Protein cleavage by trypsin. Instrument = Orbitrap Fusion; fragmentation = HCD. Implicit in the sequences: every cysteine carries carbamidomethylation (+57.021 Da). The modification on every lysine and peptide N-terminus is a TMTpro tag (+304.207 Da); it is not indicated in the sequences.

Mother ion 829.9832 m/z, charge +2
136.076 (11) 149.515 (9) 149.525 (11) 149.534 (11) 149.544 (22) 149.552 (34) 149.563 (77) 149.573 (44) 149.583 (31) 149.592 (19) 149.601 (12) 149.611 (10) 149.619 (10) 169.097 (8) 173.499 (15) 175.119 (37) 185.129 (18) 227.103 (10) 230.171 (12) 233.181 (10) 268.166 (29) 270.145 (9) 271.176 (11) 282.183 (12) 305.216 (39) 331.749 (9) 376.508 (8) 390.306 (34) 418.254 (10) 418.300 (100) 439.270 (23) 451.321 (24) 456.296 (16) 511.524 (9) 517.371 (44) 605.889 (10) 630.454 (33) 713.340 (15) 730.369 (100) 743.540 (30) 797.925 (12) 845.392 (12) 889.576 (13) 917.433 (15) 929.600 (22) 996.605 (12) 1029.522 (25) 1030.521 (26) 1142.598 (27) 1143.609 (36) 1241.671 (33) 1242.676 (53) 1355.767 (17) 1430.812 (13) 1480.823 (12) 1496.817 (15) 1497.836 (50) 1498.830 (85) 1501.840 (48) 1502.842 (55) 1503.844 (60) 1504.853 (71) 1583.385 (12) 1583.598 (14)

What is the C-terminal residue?
Arginine (R)

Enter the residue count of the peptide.
Peptide length = 12 residues.

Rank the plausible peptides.
LVILAN(deam)NCPALR [99%]

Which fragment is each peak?
175.119 = y1; 271.176 = y2-NH3; 282.183 = PAL internal; 305.216 = intact tag; 390.306 = a1; 418.300 = b1; 439.270 = y4-NH3; 456.296 = y4; 517.371 = b2; 630.454 = b3; 713.340 = y6-NH3; 730.369 = y6; 743.540 = b4; 845.392 = y7; 929.600 = b6; 1029.522 = y9; 1030.521 = y9 isotope; 1142.598 = y10; 1143.609 = y10 isotope; 1241.671 = y11

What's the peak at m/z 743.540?
Assignment for m/z 743.540: b4, i.e. the first 4 residues (LVIL), charge 1+.